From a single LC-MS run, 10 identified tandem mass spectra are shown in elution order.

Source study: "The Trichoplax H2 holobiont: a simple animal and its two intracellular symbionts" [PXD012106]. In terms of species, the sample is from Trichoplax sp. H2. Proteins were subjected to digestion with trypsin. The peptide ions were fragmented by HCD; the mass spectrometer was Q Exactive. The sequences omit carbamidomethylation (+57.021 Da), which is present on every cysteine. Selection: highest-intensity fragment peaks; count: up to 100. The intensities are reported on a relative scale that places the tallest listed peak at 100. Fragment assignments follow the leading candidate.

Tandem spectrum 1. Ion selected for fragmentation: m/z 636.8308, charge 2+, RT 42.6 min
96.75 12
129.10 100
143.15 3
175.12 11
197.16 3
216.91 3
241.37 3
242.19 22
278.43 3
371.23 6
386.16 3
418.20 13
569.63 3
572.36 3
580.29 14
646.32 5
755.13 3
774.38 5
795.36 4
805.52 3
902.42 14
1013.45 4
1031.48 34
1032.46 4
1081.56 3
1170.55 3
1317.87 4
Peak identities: [(175.12, "y1+"), (242.19, "b2+"), (371.23, "b3+"), (418.20, "y3+"), (580.29, "y9++"), (646.32, "y5+"), (774.38, "y6+"), (902.42, "y7+"), (1031.48, "y8+")]
Top hit: LKEQQLDNER
How sure: 0.99
Elemental formula: C52H89N17O20; Theoretical neutral mass: 1271.6470 Da; Mass error: +0.1 ppm; Backbone bonds with an ion: 7 of 9; Measured neutral mass: 1271.647 Da; Stretches of unproven order: L6-D7, N8-E9

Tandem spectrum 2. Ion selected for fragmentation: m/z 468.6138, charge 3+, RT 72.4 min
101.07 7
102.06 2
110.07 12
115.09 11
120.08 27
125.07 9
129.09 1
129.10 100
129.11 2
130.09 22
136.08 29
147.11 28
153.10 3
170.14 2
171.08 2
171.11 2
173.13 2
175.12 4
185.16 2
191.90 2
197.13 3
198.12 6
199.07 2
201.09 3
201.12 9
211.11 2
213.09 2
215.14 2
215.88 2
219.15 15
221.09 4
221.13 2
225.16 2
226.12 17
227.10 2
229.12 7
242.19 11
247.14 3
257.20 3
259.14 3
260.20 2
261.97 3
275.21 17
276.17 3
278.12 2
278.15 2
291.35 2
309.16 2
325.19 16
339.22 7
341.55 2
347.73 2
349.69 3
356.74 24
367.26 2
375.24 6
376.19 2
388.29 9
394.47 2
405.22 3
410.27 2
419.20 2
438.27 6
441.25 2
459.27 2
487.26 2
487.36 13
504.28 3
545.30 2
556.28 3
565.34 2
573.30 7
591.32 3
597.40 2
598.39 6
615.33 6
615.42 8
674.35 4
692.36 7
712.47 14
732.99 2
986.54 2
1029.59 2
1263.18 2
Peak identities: [(101.07, "imm(Q)"), (102.06, "imm(E)"), (120.08, "imm(F)"), (129.10, "y1-H2O+"), (130.09, "y1-NH3+"), (147.11, "y1+"), (257.20, "y2-H2O+"), (259.14, "b2-NH3+"), (275.21, "y2+"), (276.17, "b2+"), (325.19, "int. PQV"), (356.74, "y6++"), (375.24, "b3+"), (376.19, "int. FVE"), (388.29, "y3+"), (438.27, "int. PQVI"), (487.26, "b4-NH3+"), (487.36, "y4+"), (504.28, "b4+"), (573.30, "b5-H2O+"), (591.32, "b5+"), (598.39, "y5-NH3+"), (615.42, "y5+"), (674.35, "b6-H2O+"), (692.36, "b6+"), (712.47, "y6+"), (1029.59, "y9+")]
Top hit: KFVESTPQVIKK
How sure: 0.99
Elemental formula: C65H110N16O18; Theoretical neutral mass: 1402.8184 Da; Mass error: +0.8 ppm; Backbone bonds with an ion: 10 of 11; Measured neutral mass: 1402.820 Da; Stretches of unproven order: K1-F2

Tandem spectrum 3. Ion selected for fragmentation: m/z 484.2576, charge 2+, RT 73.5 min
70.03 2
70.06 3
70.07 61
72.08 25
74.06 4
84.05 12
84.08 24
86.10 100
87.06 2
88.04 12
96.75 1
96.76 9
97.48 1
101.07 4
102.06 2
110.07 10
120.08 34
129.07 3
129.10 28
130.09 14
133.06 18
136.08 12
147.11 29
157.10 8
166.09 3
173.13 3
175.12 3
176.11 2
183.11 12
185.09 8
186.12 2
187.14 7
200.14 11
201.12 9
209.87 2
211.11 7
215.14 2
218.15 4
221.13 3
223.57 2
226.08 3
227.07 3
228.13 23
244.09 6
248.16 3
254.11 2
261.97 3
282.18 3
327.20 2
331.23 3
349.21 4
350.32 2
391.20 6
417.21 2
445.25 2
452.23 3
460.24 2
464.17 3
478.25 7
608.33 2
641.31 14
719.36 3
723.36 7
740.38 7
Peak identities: [(72.08, "imm(V)"), (74.06, "imm(T)"), (84.05, "imm(E-H2O)"), (84.08, "imm(K-NH3)"), (86.10, "imm(L/I)"), (87.06, "imm(N)"), (102.06, "imm(E)"), (129.10, "y1-H2O+"), (130.09, "y1-NH3+"), (136.08, "imm(Y)"), (147.11, "y1+"), (200.14, "a2+"), (211.11, "b2-NH3+"), (228.13, "b2+"), (248.16, "y2+"), (327.20, "b3+"), (349.21, "y3+"), (460.24, "y4-H2O+"), (478.25, "y4+"), (641.31, "y5+"), (740.38, "y6+")]
Top hit: LNVYETTK
How sure: 0.99
Elemental formula: C43H70N10O15; Theoretical neutral mass: 966.5022 Da; Mass error: -1.6 ppm; Backbone bonds with an ion: 6 of 7; Measured neutral mass: 966.501 Da; Stretches of unproven order: L1-N2

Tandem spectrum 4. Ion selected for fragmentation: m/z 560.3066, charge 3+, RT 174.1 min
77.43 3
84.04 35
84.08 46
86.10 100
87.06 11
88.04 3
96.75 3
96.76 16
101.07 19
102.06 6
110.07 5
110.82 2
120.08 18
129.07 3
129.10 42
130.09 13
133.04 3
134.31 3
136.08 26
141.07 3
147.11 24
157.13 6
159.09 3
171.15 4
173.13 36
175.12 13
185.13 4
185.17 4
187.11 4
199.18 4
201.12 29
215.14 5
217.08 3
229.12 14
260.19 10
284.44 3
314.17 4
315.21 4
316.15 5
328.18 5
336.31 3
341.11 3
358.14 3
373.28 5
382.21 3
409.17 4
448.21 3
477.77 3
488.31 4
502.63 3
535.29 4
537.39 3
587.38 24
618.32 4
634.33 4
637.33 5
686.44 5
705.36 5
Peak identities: [(84.04, "imm(Q-NH3)"), (84.08, "imm(K-NH3)"), (86.10, "imm(L/I)"), (87.06, "imm(N)"), (88.04, "imm(D)"), (101.07, "imm(Q)"), (129.10, "y1-H2O+"), (130.09, "y1-NH3+"), (136.08, "imm(Y)"), (147.11, "y1+"), (260.19, "y2+"), (314.17, "int. DVV"), (315.21, "b3+"), (328.18, "int. VDL"), (373.28, "y3+"), (409.17, "int. SGYT"), (488.31, "y4+"), (535.29, "b5+"), (587.38, "y5+"), (618.32, "b6-H2O+"), (686.44, "y6+")]
Top hit: KVSGYTQNDVVDLIK
How sure: 0.99
Elemental formula: C74H123N19O25; Theoretical neutral mass: 1677.8938 Da; Mass error: +2.5 ppm; Backbone bonds with an ion: 8 of 14; Measured neutral mass: 1677.898 Da; Stretches of unproven order: K1-S3, G4-Y5, T6-D9

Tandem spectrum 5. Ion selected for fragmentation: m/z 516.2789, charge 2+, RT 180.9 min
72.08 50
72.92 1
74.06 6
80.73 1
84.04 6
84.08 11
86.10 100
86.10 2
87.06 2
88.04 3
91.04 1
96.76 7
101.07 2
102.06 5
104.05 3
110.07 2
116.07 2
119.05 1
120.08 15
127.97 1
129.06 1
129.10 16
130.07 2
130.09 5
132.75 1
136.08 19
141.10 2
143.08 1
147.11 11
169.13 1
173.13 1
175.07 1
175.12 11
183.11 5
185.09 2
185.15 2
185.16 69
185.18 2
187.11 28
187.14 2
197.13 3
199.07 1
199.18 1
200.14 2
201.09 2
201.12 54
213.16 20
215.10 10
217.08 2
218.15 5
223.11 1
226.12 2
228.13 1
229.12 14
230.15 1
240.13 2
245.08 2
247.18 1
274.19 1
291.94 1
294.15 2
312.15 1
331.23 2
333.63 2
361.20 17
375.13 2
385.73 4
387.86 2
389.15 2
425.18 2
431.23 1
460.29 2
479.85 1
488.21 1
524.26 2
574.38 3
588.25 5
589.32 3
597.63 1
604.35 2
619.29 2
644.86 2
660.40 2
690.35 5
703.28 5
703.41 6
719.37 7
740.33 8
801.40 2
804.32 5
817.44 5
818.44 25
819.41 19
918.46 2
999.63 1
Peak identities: [(72.08, "imm(V)"), (74.06, "imm(T)"), (84.04, "imm(E-H2O)"), (86.10, "imm(L/I)"), (88.04, "imm(D)"), (102.06, "imm(E)"), (175.12, "y1+"), (185.16, "a2+"), (201.12, "int. VE-CO"), (213.16, "b2+"), (229.12, "int. VE"), (361.20, "y2+"), (589.32, "y4+"), (690.35, "y5+"), (801.40, "y6-H2O+"), (819.41, "y6+"), (918.46, "y7+")]
Top hit: LVETLDWR
How sure: 0.99
Elemental formula: C47H74N12O14; Theoretical neutral mass: 1030.5447 Da; Mass error: -1.5 ppm; Backbone bonds with an ion: 6 of 7; Measured neutral mass: 1030.543 Da; Stretches of unproven order: L5-D6
Apparently also in the isolation window: DVVDCIIAK (2+, m/z 516.77): y1+ 147.11, b2+ 215.10, y2+ 218.15, y3+ 331.23, y5+ 604.35, y6+ 719.37, y7+ 818.44

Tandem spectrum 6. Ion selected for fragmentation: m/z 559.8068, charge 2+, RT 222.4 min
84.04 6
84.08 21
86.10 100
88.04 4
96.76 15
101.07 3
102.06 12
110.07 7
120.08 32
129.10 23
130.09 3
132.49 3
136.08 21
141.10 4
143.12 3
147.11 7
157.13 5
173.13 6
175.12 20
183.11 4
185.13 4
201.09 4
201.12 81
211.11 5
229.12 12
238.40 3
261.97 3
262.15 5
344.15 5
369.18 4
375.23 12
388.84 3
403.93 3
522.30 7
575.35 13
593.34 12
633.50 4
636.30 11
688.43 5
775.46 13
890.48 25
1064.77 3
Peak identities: [(86.10, "imm(L/I)"), (88.04, "a1+"), (175.12, "y1+"), (201.12, "a2+"), (211.11, "b2-H2O+"), (229.12, "b2+"), (344.15, "b3+"), (375.23, "y3+"), (575.35, "y5+"), (688.43, "y6+"), (775.46, "y7+"), (890.48, "y8+")]
Top hit: DIDSLTVSLR
How sure: 0.99
Elemental formula: C47H83N13O18; Theoretical neutral mass: 1117.5979 Da; Mass error: +1.0 ppm; Backbone bonds with an ion: 6 of 9; Measured neutral mass: 1117.599 Da; Stretches of unproven order: D1-I2, T6-V7, S8-L9

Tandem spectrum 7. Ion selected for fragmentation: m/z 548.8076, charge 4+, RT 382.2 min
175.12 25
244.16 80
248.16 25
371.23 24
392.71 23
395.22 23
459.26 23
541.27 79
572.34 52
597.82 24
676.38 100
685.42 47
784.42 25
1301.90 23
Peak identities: [(244.16, "y2+"), (392.71, "b7++"), (459.26, "y4+"), (541.27, "b10++"), (572.34, "y5+"), (597.82, "b11++"), (685.42, "y6+"), (784.42, "b7+")]
Top hit: YKGHQVAPAELEALLLTNPK
How sure: 0.90
Elemental formula: C100H162N26O29; Theoretical neutral mass: 2191.2001 Da; Mass error: +0.5 ppm; Backbone bonds with an ion: 7 of 19; Measured neutral mass: 2191.201 Da; Stretches of unproven order: Y1-A7, P8-E10, E12-L14, T17-N18, P19-K20

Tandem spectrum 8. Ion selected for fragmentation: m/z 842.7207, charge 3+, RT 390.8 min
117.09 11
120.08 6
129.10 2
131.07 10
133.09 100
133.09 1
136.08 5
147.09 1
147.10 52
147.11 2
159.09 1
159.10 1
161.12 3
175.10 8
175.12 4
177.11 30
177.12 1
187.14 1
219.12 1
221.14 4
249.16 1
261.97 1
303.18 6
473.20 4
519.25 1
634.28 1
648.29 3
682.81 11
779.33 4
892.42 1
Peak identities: [(136.08, "imm(Y)"), (159.09, "imm(W)"), (175.12, "y1+"), (249.16, "a2+"), (303.18, "y3+"), (519.25, "y5+"), (634.28, "y11++"), (648.29, "y6+"), (682.81, "y12++"), (779.33, "y7+"), (892.42, "y8+")]
Top hit: YLADWIVDGEPPYDLMETDGAR
How sure: 0.90
Elemental formula: C113H164N26O38S; Theoretical neutral mass: 2525.1421 Da; Mass error: -0.7 ppm; Backbone bonds with an ion: 8 of 21; Measured neutral mass: 2525.140 Da; Stretches of unproven order: Y1-E10, P12-D14, T18-D19, G20-A21

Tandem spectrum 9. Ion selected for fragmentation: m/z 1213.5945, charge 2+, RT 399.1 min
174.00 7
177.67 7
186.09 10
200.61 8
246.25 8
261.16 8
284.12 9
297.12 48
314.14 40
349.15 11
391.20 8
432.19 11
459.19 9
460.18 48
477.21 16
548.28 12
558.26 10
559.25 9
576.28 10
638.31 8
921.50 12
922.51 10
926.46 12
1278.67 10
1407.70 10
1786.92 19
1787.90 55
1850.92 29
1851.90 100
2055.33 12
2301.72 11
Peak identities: [(186.09, "b2+"), (297.12, "b3-NH3+"), (314.14, "b3+"), (349.15, "int. GQY"), (391.20, "int. QYV"), (459.19, "b4-H2O+"), (460.18, "b4-NH3+"), (477.21, "b4+"), (548.28, "a5+"), (558.26, "b5-H2O+"), (559.25, "b5-NH3+"), (576.28, "b5+"), (638.31, "y5+"), (921.50, "y8+"), (1786.92, "y16-CH4SO+"), (1850.92, "y16+")]
Top hit: QGQYVPM[Oxidation]SIEEQVAVIFCGVR
How sure: 0.90
Elemental formula: C106H168N28O33S2; Theoretical neutral mass: 2425.1770 Da; Mass error: -1.1 ppm; Backbone bonds with an ion: 6 of 20; Measured neutral mass: 2425.174 Da; Stretches of unproven order: Q1-G2, P6-V13, A14-I16, F17-R21

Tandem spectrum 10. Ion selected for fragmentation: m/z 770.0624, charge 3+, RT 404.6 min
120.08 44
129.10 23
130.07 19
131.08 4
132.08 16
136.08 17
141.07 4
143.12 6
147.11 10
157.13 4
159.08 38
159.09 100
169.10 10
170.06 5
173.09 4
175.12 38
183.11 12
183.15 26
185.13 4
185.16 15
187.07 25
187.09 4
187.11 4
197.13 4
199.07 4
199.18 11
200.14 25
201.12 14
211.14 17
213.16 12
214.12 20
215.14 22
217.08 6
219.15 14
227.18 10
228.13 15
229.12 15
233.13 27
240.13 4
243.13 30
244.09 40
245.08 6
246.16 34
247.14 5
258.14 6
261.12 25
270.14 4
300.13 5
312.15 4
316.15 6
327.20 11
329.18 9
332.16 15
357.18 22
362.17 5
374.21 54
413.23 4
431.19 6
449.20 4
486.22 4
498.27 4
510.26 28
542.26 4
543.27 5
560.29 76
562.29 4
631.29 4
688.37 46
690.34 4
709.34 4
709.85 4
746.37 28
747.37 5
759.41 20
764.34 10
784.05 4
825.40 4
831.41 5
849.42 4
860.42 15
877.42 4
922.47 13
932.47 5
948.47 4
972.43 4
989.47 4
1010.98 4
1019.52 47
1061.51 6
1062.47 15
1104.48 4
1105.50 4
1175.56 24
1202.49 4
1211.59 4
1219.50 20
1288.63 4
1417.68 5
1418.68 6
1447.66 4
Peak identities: [(120.08, "imm(F)"), (129.10, "y1-H2O+"), (136.08, "imm(Y)"), (147.11, "y1+"), (219.15, "a2+"), (240.13, "int. APA"), (247.14, "b2+"), (258.14, "y2-H2O+"), (300.13, "int. PAM"), (316.15, "int. DSI"), (332.16, "int. PYA"), (362.17, "b3+"), (431.19, "b4-H2O+"), (449.20, "b4+"), (510.26, "y9++"), (542.26, "int. PAMLE"), (562.29, "b5+"), (688.37, "y6+"), (759.41, "y7+"), (764.34, "b7+"), (877.42, "b8+"), (922.47, "y8+"), (948.47, "b9+"), (1019.52, "y9+")]
Top hit: VFDSISDLALDIPYAPAMLEK
How sure: 0.99
Elemental formula: C106H166N22O33S; Theoretical neutral mass: 2307.1708 Da; Mass error: -2.4 ppm; Backbone bonds with an ion: 12 of 20; Measured neutral mass: 2307.165 Da; Stretches of unproven order: V1-F2, S6-D7, L10-I12, P16-E20